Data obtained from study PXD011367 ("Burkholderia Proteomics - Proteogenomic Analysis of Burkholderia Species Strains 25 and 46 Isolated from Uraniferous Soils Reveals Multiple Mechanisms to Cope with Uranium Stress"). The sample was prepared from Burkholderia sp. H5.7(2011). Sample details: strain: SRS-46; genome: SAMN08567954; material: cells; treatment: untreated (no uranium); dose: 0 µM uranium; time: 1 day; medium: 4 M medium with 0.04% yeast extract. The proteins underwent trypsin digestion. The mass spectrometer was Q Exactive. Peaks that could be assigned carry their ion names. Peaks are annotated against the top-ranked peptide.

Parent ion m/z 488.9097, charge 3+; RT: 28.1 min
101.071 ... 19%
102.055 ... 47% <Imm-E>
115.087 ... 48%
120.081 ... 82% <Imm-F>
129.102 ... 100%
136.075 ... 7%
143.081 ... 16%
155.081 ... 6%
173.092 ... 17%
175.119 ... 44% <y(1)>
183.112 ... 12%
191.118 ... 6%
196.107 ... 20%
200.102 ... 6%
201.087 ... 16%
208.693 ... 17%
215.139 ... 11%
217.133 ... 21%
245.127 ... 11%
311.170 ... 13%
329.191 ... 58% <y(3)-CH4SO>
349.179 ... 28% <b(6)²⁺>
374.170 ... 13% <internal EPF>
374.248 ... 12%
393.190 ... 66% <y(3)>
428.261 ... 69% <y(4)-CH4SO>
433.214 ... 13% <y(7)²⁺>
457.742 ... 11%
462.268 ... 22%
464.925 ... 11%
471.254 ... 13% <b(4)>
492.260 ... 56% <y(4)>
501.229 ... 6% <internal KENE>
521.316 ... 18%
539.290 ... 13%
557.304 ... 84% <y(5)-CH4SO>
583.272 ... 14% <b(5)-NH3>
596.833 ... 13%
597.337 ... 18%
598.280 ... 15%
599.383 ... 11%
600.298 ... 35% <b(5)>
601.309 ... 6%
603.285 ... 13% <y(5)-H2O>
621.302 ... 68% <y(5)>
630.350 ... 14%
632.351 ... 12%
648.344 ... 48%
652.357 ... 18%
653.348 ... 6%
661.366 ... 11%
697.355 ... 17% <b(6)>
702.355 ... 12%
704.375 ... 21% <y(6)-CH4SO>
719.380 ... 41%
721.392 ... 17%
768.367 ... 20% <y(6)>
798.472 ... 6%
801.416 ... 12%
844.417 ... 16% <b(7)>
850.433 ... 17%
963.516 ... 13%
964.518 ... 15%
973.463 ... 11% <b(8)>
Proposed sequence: VKENEPFEVAM(ox)R (99%)
Modified residues: oxidation on M11; Error: -0.4 ppm; Explained intensity: 52%; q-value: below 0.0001; Observed mass: 1463.707 Da